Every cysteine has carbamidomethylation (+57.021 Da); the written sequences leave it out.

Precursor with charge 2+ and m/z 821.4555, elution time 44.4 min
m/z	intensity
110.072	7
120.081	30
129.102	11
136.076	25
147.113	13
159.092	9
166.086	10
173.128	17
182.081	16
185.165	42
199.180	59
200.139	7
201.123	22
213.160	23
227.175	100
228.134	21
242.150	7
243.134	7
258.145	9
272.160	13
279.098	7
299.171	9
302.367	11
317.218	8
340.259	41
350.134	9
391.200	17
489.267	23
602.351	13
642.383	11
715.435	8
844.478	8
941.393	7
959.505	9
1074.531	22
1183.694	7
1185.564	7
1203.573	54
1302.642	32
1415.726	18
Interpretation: LLLVEDDELLGDAVK
Probability correct: 99%
PTMs: none; Calculated monoisotopic mass: 1640.8873 Da; Mass error: +5.6 ppm; Matched intensity: 65%; Backbone bonds with an ion: 11 of 14; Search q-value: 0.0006; Measured neutral mass: 1640.896 Da; Order not shown by the fragments: G11-D12, A13-V14
Annotated peaks: 129.102 (y_1-H2O), 147.113 (y_1), 185.165 (internal LV-CO), 199.180 (a_2), 213.160 (internal LV), 227.175 (b_2), 243.134 (internal EL), 317.218 (y_3), 340.259 (b_3), 489.267 (y_5), 602.351 (y_6), 715.435 (y_7), 844.478 (y_8), 959.505 (y_9), 1074.531 (y_10), 1185.564 (y_11-H2O), 1203.573 (y_11), 1302.642 (y_12), 1415.726 (y_13)

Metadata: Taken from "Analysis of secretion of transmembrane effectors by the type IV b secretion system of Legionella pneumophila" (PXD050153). Source species: Legionella pneumophila. Digested with trypsin. Instrument used: Q Exactive. Fragmentation used: HCD.